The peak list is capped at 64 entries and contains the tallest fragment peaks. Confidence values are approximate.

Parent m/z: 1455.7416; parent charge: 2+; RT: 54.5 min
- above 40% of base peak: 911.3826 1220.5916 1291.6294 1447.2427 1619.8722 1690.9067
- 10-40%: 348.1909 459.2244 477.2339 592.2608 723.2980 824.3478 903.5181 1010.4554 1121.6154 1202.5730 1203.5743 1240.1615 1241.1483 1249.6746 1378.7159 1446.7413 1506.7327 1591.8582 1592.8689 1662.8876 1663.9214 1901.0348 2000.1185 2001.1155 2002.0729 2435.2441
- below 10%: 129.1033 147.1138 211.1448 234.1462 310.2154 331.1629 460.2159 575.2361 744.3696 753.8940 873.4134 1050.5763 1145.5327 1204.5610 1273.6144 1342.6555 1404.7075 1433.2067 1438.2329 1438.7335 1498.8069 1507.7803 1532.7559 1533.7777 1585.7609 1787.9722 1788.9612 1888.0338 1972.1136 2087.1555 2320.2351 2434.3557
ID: MIKSSVKKFAQ[Deamidated]EQIAPLVSTMDENSK
Probability correct: 85%
Lower-ranked matches: anything else - 15%
Mods: deamidation on Q11
Matched intensity: 78%
Cleavages seen: 15 of 25
Protein match: Short/branched chain specific acyl-CoA dehydrogenase, mitochondrial (ACADSB, P45954)
Protein positions: 63-88
Observed mass: 2909.469 Da
Order not shown by the fragments: M1-Q11
Fragment annotation: 147.1138 is y1, 234.1462 is y2, 348.1909 is y3, 477.2339 is y4, 592.2608 is y5, 723.2980 is y6, 824.3478 is y7, 911.3826 is y8, 1010.4554 is y9, 1220.5916 is y11, 1291.6294 is y12, 1404.7075 is y13, 1532.7559 is y14, 1249.6746 is b11, 1378.7159 is b12, 753.8940 is b13^2+, 1619.8722 is b14, 1690.9067 is b15, 1787.9722 is b16, 1901.0348 is b17, 2000.1185 is b18, 2087.1555 is b19, 129.1033 is y1-18, 331.1629 is y3-17, 459.2244 is y4-18, 575.2361 is y5-17, 1202.5730 is y11-18, 1203.5743 is y11-17, 1273.6144 is y12-18, 1446.7413 is precursor-18^2+, 1447.2427 is precursor-17^2+, 211.1448 is int. PL, 310.2154 is int. PLV, 1788.9612 is b16 M+1, 2001.1155 is b18 M+1

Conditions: Species: Homo sapiens. MS2 fragmentation method: HCD.